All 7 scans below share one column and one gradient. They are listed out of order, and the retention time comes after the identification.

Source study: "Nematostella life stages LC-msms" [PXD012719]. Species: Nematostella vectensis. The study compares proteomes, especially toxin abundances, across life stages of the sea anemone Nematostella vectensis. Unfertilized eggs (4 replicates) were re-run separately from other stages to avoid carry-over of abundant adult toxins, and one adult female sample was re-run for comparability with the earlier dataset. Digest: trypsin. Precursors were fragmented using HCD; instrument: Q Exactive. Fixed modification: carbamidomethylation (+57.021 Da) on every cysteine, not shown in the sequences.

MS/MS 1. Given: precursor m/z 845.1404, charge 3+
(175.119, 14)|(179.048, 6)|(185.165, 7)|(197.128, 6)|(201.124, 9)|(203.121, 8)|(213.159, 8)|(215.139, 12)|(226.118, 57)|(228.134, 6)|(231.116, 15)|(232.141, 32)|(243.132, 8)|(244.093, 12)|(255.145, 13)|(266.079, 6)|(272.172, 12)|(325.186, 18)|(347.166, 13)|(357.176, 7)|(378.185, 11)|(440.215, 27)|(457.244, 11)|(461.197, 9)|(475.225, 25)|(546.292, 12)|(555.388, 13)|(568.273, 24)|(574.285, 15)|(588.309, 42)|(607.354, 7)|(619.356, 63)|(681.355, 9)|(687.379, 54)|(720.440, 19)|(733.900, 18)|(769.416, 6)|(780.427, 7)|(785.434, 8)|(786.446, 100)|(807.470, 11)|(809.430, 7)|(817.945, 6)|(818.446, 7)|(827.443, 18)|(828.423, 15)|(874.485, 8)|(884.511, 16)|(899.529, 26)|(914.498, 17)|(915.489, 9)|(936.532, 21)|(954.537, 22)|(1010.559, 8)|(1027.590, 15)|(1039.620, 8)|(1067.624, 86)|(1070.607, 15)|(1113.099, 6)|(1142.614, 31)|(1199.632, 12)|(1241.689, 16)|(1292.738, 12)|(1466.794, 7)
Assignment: VLVTHGISFLPQVDQIVVLQDGR
Match confidence: 99%
Peaks accounted for:
(175.119, 14) y1|(179.048, 6) ?|(185.165, 7) a2|(197.128, 6) ?|(201.124, 9) int(VT)|(203.121, 8) ?|(213.159, 8) b2|(215.139, 12) ?|(226.118, 57) int(PQ)|(228.134, 6) int(QV)|(231.116, 15) ?|(232.141, 32) y2|(243.132, 8) ?|(244.093, 12) int(DQ)|(255.145, 13) ?|(266.079, 6) ?|(272.172, 12) ?|(325.186, 18) int(PQV)|(347.166, 13) y3|(357.176, 7) int(DQI)|(378.185, 11) ?|(440.215, 27) int(PQVD)|(457.244, 11) ?|(461.197, 9) ?|(475.225, 25) y4|(546.292, 12) ?|(555.388, 13) ?|(568.273, 24) int(PQVDQ)|(574.285, 15) ?|(588.309, 42) y5|(607.354, 7) b6|(619.356, 63) ?|(681.355, 9) int(PQVDQI)|(687.379, 54) y6|(720.440, 19) b7|(733.900, 18) y13 2+|(769.416, 6) y7-NH3|(780.427, 7) ?|(785.434, 8) ?|(786.446, 100) y7|(807.470, 11) b8|(809.430, 7) b15-NH3 2+|(817.945, 6) b15 2+|(818.446, 7) b15 2+ 13C|(827.443, 18) ?|(828.423, 15) ?|(874.485, 8) b16 2+|(884.511, 16) ?|(899.529, 26) y8|(914.498, 17) ?|(915.489, 9) ?|(936.532, 21) b9-H2O|(954.537, 22) b9|(1010.559, 8) y9-NH3|(1027.590, 15) y9|(1039.620, 8) ?|(1067.624, 86) b10|(1070.607, 15) ?|(1113.099, 6) ?|(1142.614, 31) y10|(1199.632, 12) ?|(1241.689, 16) y11|(1292.738, 12) b12|(1466.794, 7) y13
Recorded at 121.1 min

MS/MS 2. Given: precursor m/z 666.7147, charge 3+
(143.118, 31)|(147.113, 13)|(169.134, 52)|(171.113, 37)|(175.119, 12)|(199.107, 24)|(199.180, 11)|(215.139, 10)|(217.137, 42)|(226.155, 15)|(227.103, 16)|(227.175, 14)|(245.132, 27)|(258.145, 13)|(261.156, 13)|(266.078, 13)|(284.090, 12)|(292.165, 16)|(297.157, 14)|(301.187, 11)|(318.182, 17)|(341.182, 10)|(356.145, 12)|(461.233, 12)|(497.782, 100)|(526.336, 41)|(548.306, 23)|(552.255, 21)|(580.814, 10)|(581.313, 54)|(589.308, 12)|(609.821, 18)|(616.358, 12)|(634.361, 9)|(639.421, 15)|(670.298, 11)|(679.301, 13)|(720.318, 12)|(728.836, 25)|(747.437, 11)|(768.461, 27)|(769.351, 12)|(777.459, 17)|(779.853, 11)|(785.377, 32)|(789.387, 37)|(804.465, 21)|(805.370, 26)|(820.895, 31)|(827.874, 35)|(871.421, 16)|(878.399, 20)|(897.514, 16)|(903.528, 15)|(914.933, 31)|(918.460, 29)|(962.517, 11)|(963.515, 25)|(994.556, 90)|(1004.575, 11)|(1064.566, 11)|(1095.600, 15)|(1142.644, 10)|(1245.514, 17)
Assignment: YKQTLLGVTPEELPKGPK
Match confidence: 99%
Peaks accounted for:
(143.118, 31) ?|(147.113, 13) y1|(169.134, 52) ?|(171.113, 37) ?|(175.119, 12) ?|(199.107, 24) ?|(199.180, 11) ?|(215.139, 10) ?|(217.137, 42) ?|(226.155, 15) y2-H2O|(227.103, 16) ?|(227.175, 14) ?|(245.132, 27) ?|(258.145, 13) int(GVT)|(261.156, 13) ?|(266.078, 13) ?|(284.090, 12) ?|(292.165, 16) b2|(297.157, 14) ?|(301.187, 11) y3|(318.182, 17) ?|(341.182, 10) ?|(356.145, 12) int(PEE)|(461.233, 12) ?|(497.782, 100) y9 2+|(526.336, 41) y5|(548.306, 23) y10 2+|(552.255, 21) ?|(580.814, 10) ?|(581.313, 54) ?|(589.308, 12) ?|(609.821, 18) ?|(616.358, 12) ?|(634.361, 9) b5|(639.421, 15) y6|(670.298, 11) ?|(679.301, 13) ?|(720.318, 12) ?|(728.836, 25) ?|(747.437, 11) b6|(768.461, 27) y7|(769.351, 12) ?|(777.459, 17) ?|(779.853, 11) ?|(785.377, 32) ?|(789.387, 37) ?|(804.465, 21) b7|(805.370, 26) ?|(820.895, 31) ?|(827.874, 35) ?|(871.421, 16) ?|(878.399, 20) ?|(897.514, 16) y8|(903.528, 15) b8|(914.933, 31) ?|(918.460, 29) ?|(962.517, 11) ?|(963.515, 25) ?|(994.556, 90) y9|(1004.575, 11) b9|(1064.566, 11) ?|(1095.600, 15) y10|(1142.644, 10) ?|(1245.514, 17) ?
Recorded at 71.4 min

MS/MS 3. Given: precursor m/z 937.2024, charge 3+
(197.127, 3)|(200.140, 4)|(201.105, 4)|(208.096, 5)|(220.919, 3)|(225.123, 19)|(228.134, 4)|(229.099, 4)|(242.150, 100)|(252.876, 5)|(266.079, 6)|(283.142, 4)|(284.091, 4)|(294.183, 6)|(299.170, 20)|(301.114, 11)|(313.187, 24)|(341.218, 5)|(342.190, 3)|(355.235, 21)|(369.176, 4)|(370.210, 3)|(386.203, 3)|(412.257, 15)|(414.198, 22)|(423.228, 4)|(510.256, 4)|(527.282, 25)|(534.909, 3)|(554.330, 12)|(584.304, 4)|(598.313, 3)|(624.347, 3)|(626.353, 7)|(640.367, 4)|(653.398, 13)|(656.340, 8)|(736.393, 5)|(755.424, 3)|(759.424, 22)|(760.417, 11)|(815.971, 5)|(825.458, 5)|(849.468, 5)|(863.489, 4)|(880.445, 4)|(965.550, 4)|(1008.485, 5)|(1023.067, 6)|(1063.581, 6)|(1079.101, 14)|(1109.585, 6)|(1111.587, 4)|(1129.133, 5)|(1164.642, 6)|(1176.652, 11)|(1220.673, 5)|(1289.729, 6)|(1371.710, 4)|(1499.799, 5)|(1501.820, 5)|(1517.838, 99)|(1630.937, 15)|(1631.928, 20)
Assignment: LQIQAVIDANIIPMLIDVLNKAEFK
Match confidence: 99%
Peaks accounted for:
(197.127, 3) ?|(200.140, 4) int(KA)|(201.105, 4) int(PM-CO)|(208.096, 5) ?|(220.919, 3) ?|(225.123, 19) b2-NH3|(228.134, 4) int(NI)|(229.099, 4) int(PM)|(242.150, 100) b2|(252.876, 5) ?|(266.079, 6) ?|(283.142, 4) ?|(284.091, 4) ?|(294.183, 6) y2|(299.170, 20) int(QAV)|(301.114, 11) int(DAN)|(313.187, 24) int(IQA)|(341.218, 5) int(NII)|(342.190, 3) ?|(355.235, 21) b3|(369.176, 4) ?|(370.210, 3) int(QIQ)|(386.203, 3) ?|(412.257, 15) int(IQAV)|(414.198, 22) int(IDAN)|(423.228, 4) y3|(510.256, 4) ?|(527.282, 25) ?|(534.909, 3) ?|(554.330, 12) b5|(584.304, 4) ?|(598.313, 3) ?|(624.347, 3) ?|(626.353, 7) ?|(640.367, 4) ?|(653.398, 13) b6|(656.340, 8) ?|(736.393, 5) y6|(755.424, 3) ?|(759.424, 22) y13 2+|(760.417, 11) ?|(815.971, 5) y14 2+|(825.458, 5) ?|(849.468, 5) y7|(863.489, 4) b8-H2O|(880.445, 4) ?|(965.550, 4) ?|(1008.485, 5) ?|(1023.067, 6) ?|(1063.581, 6) y9|(1079.101, 14) y19 2+|(1109.585, 6) ?|(1111.587, 4) ?|(1129.133, 5) ?|(1164.642, 6) ?|(1176.652, 11) y10|(1220.673, 5) ?|(1289.729, 6) y11|(1371.710, 4) ?|(1499.799, 5) ?|(1501.820, 5) ?|(1517.838, 99) y13|(1630.937, 15) y14|(1631.928, 20) y14 13C
Recorded at 172.3 min

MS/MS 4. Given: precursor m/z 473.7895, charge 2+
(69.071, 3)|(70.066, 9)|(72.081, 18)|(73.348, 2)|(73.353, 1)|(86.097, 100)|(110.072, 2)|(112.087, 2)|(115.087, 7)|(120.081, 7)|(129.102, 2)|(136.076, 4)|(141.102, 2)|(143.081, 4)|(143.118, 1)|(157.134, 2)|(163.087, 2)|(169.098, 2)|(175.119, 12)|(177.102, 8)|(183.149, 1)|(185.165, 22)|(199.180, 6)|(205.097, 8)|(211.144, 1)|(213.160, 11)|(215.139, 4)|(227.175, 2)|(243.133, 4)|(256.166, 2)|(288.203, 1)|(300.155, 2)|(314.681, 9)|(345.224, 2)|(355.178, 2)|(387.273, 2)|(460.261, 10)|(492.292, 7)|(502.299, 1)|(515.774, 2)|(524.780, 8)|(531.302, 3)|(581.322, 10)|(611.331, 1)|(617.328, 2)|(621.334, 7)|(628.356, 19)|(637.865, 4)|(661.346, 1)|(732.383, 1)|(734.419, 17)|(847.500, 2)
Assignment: VLLEFGLR
Match confidence: 99%
Peaks accounted for:
(69.071, 3) ?|(70.066, 9) ?|(72.081, 18) imm(V)|(73.348, 2) ?|(73.353, 1) ?|(86.097, 100) imm(L/I)|(110.072, 2) ?|(112.087, 2) imm(R-NH3)|(115.087, 7) ?|(120.081, 7) imm(F)|(129.102, 2) ?|(136.076, 4) ?|(141.102, 2) ?|(143.081, 4) ?|(143.118, 1) ?|(157.134, 2) ?|(163.087, 2) ?|(169.098, 2) ?|(175.119, 12) y1|(177.102, 8) int(FG-CO)|(183.149, 1) ?|(185.165, 22) a2|(199.180, 6) int(LL-CO)|(205.097, 8) int(FG)|(211.144, 1) ?|(213.160, 11) b2|(215.139, 4) int(LE-CO)|(227.175, 2) int(LL)|(243.133, 4) int(LE)|(256.166, 2) ?|(288.203, 1) y2|(300.155, 2) ?|(314.681, 9) ?|(345.224, 2) y3|(355.178, 2) ?|(387.273, 2) ?|(460.261, 10) ?|(492.292, 7) y4|(502.299, 1) ?|(515.774, 2) ?|(524.780, 8) ?|(531.302, 3) ?|(581.322, 10) ?|(611.331, 1) ?|(617.328, 2) ?|(621.334, 7) y5|(628.356, 19) ?|(637.865, 4) ?|(661.346, 1) ?|(732.383, 1) ?|(734.419, 17) y6|(847.500, 2) y7
Recorded at 96.2 min

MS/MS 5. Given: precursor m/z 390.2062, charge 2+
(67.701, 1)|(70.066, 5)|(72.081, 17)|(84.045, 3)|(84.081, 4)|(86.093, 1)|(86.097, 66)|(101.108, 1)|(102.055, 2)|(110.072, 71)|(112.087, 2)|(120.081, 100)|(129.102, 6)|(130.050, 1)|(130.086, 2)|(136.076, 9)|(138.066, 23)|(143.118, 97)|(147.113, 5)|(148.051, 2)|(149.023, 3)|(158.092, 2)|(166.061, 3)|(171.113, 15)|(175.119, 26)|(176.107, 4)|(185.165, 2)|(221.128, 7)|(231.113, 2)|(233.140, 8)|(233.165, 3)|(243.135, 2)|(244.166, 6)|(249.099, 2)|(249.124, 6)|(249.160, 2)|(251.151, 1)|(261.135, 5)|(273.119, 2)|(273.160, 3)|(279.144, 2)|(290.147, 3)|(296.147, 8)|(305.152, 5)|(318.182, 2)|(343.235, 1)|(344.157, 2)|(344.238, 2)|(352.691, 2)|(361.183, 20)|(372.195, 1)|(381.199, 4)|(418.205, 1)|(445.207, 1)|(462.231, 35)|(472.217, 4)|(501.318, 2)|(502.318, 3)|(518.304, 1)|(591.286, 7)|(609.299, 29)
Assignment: GLFTADR
Match confidence: 99%
Peaks accounted for:
(67.701, 1) ?|(70.066, 5) ?|(72.081, 17) ?|(84.045, 3) ?|(84.081, 4) ?|(86.093, 1) ?|(86.097, 66) imm(L/I)|(101.108, 1) ?|(102.055, 2) ?|(110.072, 71) ?|(112.087, 2) imm(R-NH3)|(120.081, 100) imm(F)|(129.102, 6) ?|(130.050, 1) ?|(130.086, 2) ?|(136.076, 9) ?|(138.066, 23) ?|(143.118, 97) a2|(147.113, 5) ?|(148.051, 2) ?|(149.023, 3) ?|(158.092, 2) y1-NH3|(166.061, 3) ?|(171.113, 15) b2|(175.119, 26) y1|(176.107, 4) ?|(185.165, 2) ?|(221.128, 7) int(FT-CO)|(231.113, 2) int(FT-H2O)|(233.140, 8) ?|(233.165, 3) ?|(243.135, 2) ?|(244.166, 6) ?|(249.099, 2) ?|(249.124, 6) int(FT)|(249.160, 2) ?|(251.151, 1) ?|(261.135, 5) ?|(273.119, 2) y2-NH3|(273.160, 3) ?|(279.144, 2) ?|(290.147, 3) y2|(296.147, 8) y5-H2O 2+|(305.152, 5) y5 2+|(318.182, 2) b3|(343.235, 1) ?|(344.157, 2) y3-NH3|(344.238, 2) ?|(352.691, 2) y6-H2O 2+|(361.183, 20) y3|(372.195, 1) ?|(381.199, 4) p-H2O 2+|(418.205, 1) ?|(445.207, 1) y4-NH3|(462.231, 35) y4|(472.217, 4) ?|(501.318, 2) ?|(502.318, 3) ?|(518.304, 1) ?|(591.286, 7) y5-H2O|(609.299, 29) y5
Recorded at 57.1 min

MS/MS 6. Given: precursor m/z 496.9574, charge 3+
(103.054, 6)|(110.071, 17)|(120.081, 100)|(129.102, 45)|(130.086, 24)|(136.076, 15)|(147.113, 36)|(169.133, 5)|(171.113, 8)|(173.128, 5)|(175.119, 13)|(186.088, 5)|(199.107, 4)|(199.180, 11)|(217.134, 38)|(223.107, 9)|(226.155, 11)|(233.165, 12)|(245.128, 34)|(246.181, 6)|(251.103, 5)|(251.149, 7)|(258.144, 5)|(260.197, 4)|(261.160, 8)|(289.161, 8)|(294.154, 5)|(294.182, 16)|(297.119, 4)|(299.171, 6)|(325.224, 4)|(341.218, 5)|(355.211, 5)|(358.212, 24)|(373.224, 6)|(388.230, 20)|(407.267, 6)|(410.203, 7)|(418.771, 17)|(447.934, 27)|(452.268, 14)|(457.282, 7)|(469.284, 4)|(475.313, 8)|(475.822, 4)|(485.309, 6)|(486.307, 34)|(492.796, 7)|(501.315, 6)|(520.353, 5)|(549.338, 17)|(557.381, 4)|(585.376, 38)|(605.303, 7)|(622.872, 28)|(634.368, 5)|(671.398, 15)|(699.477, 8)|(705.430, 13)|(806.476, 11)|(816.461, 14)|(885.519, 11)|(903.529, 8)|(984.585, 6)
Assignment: FPFLTIREPLQK
Match confidence: 99%
Peaks accounted for:
(103.054, 6) ?|(110.071, 17) ?|(120.081, 100) imm(F)|(129.102, 45) y1-H2O|(130.086, 24) y1-NH3|(136.076, 15) ?|(147.113, 36) y1|(169.133, 5) ?|(171.113, 8) ?|(173.128, 5) ?|(175.119, 13) ?|(186.088, 5) ?|(199.107, 4) ?|(199.180, 11) ?|(217.134, 38) a2|(223.107, 9) ?|(226.155, 11) ?|(233.165, 12) ?|(245.128, 34) b2|(246.181, 6) ?|(251.103, 5) ?|(251.149, 7) ?|(258.144, 5) y2-NH3|(260.197, 4) ?|(261.160, 8) ?|(289.161, 8) ?|(294.154, 5) ?|(294.182, 16) ?|(297.119, 4) ?|(299.171, 6) ?|(325.224, 4) ?|(341.218, 5) ?|(355.211, 5) ?|(358.212, 24) int(PFL)|(373.224, 6) ?|(388.230, 20) ?|(407.267, 6) ?|(410.203, 7) ?|(418.771, 17) ?|(447.934, 27) y11 3+|(452.268, 14) ?|(457.282, 7) ?|(469.284, 4) ?|(475.313, 8) ?|(475.822, 4) ?|(485.309, 6) y4|(486.307, 34) ?|(492.796, 7) y8 2+|(501.315, 6) ?|(520.353, 5) ?|(549.338, 17) y9 2+|(557.381, 4) ?|(585.376, 38) ?|(605.303, 7) ?|(622.872, 28) y10 2+|(634.368, 5) ?|(671.398, 15) y11 2+|(699.477, 8) ?|(705.430, 13) ?|(806.476, 11) ?|(816.461, 14) ?|(885.519, 11) ?|(903.529, 8) ?|(984.585, 6) y8
Recorded at 94.2 min

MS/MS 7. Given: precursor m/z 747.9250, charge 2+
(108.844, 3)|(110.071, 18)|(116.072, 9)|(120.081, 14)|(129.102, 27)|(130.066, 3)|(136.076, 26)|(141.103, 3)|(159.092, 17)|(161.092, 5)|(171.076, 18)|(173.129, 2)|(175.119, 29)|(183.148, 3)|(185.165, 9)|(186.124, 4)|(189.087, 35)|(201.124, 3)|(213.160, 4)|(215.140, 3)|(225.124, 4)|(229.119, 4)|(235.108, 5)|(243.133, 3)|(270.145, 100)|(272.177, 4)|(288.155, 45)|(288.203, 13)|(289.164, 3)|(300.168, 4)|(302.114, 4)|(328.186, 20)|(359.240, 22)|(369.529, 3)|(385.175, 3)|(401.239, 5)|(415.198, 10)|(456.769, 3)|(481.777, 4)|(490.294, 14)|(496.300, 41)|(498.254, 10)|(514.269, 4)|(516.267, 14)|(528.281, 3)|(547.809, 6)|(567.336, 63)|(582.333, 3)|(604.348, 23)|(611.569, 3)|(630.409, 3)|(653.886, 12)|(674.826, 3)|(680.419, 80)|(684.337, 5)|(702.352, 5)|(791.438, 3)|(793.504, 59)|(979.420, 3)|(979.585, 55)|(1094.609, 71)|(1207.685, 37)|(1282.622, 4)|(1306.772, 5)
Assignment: STVLDWLLAHAIR
Match confidence: 99%
Peaks accounted for:
(108.844, 3) ?|(110.071, 18) imm(H)|(116.072, 9) ?|(120.081, 14) ?|(129.102, 27) ?|(130.066, 3) ?|(136.076, 26) ?|(141.103, 3) ?|(159.092, 17) imm(W)|(161.092, 5) a2|(171.076, 18) b2-H2O|(173.129, 2) int(TV-CO)|(175.119, 29) y1|(183.148, 3) ?|(185.165, 9) int(VL-CO)|(186.124, 4) ?|(189.087, 35) b2|(201.124, 3) int(TV)|(213.160, 4) int(VL)|(215.140, 3) ?|(225.124, 4) ?|(229.119, 4) int(LD)|(235.108, 5) ?|(243.133, 3) ?|(270.145, 100) b3-H2O|(272.177, 4) int(WL-CO)|(288.155, 45) b3|(288.203, 13) y2|(289.164, 3) ?|(300.168, 4) int(WL)|(302.114, 4) int(DW)|(328.186, 20) int(VLD)|(359.240, 22) y3|(369.529, 3) ?|(385.175, 3) ?|(401.239, 5) b4|(415.198, 10) int(LDW)|(456.769, 3) ?|(481.777, 4) y8-NH3 2+|(490.294, 14) y8 2+|(496.300, 41) y4|(498.254, 10) b5-H2O|(514.269, 4) int(VLDW)|(516.267, 14) b5|(528.281, 3) int(LDWL)|(547.809, 6) y9 2+|(567.336, 63) y5|(582.333, 3) ?|(604.348, 23) y10 2+|(611.569, 3) ?|(630.409, 3) ?|(653.886, 12) y11 2+|(674.826, 3) ?|(680.419, 80) y6|(684.337, 5) b6-H2O|(702.352, 5) b6|(791.438, 3) ?|(793.504, 59) y7|(979.420, 3) ?|(979.585, 55) y8|(1094.609, 71) y9|(1207.685, 37) y10|(1282.622, 4) ?|(1306.772, 5) y11
Recorded at 137.1 min